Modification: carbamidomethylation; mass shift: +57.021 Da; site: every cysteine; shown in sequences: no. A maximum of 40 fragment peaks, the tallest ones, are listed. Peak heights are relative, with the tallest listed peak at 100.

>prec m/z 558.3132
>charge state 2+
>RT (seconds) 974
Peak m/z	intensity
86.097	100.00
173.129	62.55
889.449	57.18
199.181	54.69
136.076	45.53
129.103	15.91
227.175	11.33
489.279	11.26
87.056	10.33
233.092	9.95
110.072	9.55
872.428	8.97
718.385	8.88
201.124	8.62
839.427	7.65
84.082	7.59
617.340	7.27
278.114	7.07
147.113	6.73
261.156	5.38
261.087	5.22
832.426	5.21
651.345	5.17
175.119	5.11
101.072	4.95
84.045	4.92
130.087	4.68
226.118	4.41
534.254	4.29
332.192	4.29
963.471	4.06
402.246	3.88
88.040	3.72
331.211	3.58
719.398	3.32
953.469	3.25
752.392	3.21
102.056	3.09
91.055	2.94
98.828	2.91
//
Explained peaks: 175.119 (y1); 331.211 (y3); 402.246 (y4); 489.279 (y5); 617.340 (y6); 718.385 (y7); 832.426 (y8); 889.449 (y9); 227.175 (b2); 872.428 (y9-NH3); 199.181 (a2); 84.045 (imm Q-NH3); 86.097 (imm L/I); 87.056 (imm N); 101.072 (imm Q)
Leading candidate: LIGNTQSAGVR (confidence 99%)
Calculated mass: 1114.6095 Da
Precursor mass error: +2.1 ppm
Cleavages seen: 8 of 10
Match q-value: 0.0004
Measured neutral mass: 1114.612 Da
Peptide ends: one end was not made by the enzyme

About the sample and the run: enzyme=trypsin. Note that fragmentation was by HCD.